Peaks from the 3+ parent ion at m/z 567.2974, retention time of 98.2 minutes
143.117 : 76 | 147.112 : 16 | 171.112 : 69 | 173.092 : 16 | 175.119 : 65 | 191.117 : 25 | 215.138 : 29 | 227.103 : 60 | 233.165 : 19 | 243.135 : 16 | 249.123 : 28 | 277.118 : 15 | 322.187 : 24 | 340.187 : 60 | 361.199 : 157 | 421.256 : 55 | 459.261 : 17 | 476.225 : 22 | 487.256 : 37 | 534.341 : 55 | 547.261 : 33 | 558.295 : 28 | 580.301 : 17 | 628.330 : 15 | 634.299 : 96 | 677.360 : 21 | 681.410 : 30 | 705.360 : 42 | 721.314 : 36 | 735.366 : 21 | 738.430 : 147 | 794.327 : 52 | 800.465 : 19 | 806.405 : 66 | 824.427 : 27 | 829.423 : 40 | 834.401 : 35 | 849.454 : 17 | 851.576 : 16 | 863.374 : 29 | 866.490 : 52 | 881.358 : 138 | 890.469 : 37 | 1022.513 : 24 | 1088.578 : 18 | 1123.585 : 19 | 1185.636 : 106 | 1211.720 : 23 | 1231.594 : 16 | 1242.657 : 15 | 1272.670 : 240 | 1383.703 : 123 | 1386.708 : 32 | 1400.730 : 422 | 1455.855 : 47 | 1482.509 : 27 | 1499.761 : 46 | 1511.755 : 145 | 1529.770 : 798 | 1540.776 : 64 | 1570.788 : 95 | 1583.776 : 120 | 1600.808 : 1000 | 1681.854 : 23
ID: none found

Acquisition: Experimental condition: organism: Cuerna striata; material: spermatostyles (pooled from several males); extract: SDS-PAGE gel slice, in-gel tryptic digest; fraction: gel slice 3. Digestion of the proteins employed trypsin. Instrument = Orbitrap Fusion Lumos.